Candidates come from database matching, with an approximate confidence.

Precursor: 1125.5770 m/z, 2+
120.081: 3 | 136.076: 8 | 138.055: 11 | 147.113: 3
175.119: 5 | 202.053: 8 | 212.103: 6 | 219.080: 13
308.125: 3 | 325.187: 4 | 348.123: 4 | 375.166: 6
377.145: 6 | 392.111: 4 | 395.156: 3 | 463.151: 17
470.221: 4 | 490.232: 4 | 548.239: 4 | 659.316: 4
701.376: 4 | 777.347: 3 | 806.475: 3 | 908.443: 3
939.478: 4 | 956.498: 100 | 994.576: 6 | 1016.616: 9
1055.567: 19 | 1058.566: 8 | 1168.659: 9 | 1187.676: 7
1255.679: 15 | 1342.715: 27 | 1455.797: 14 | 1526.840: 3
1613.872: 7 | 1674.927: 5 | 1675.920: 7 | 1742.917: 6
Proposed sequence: SGYSIESALSSLVPASGPVLC[Carbamidomethyl]R
P(correct): 99%
Modified residues: carbamidomethylation on C21
Molecular formula: C97H160N26O33S
Calculated mass: 2249.1362 Da
Backbone bonds with an ion: 13 of 21
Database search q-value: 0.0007
Precursor neutral mass: 2249.139 Da
Order not fixed by the main ion series: S1-Y3, P14-S16, G17-C21
Ion assignments: 136.076 -> imm. Y | 175.119 -> y1 | 308.125 -> b3 | 377.145 -> b4-H2O | 395.156 -> b4 | 490.232 -> b5-H2O | 701.376 -> y6 | 777.347 -> b8-H2O | 908.443 -> b9 | 939.478 -> y9-NH3 | 956.498 -> y9 | 1055.567 -> y10 | 1168.659 -> y11 | 1255.679 -> y12 | 1342.715 -> y13 | 1455.797 -> y14 | 1526.840 -> y15 | 1613.872 -> y16 | 1742.917 -> y17

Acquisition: The study covers Spodoptera frugiperda and Trichoplusia ni. The sample: strain: Sf21; material: cells; extract: tryptic peptides, high pH reversed-phase prefractionated; method: MaxQuant Andromeda peak list, HCD FTMS. For digestion, trypsin was used. These are deconvoluted peaks, so an ion of higher charge, the precursor included, can appear at its 1+ m/z.